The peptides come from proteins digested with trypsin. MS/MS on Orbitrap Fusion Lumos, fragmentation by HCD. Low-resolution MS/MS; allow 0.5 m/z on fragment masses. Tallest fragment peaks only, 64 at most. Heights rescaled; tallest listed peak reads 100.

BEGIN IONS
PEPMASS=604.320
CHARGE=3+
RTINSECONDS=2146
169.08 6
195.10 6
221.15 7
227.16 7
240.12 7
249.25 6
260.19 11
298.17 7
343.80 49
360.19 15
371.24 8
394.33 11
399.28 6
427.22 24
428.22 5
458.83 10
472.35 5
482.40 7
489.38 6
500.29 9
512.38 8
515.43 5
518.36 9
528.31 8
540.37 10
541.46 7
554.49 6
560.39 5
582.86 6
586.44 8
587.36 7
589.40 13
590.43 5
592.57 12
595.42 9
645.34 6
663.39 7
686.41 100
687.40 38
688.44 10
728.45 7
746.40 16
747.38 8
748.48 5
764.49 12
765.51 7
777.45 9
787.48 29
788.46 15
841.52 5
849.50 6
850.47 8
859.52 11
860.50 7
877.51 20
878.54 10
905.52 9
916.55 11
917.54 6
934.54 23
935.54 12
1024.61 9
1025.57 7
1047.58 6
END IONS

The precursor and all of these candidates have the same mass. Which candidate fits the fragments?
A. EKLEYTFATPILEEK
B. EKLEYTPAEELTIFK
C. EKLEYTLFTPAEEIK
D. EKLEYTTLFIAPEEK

C fits best. A count of matched b and y ions gives 10 for A, 8 for B, 19 for C and 10 for D.

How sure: 0.99
Peaks accounted for:
686.41,y6
343.80,y6^2+
687.40,y6 M+1
787.48,y7
934.54,y8
877.51,b7
746.40,b6-H2O
788.46,y7 M+1
589.40,y5
935.54,y8 M+1
764.49,b6
859.52,b7-H2O
260.19,y2
916.55,y8-H2O
394.33,y7^2+
878.54,b7 M+1
458.83,y8-H2O^2+
518.36,y4
500.29,b4
777.45,y13^2+
1024.61,b8
765.51,b6 M+1
482.40,b4-H2O
240.12,b2-H2O
1025.57,b8 M+1
663.39,b5
645.34,b5-H2O
1047.58,y9
841.52,y14^2+
590.43,y5 M+1
472.35,a4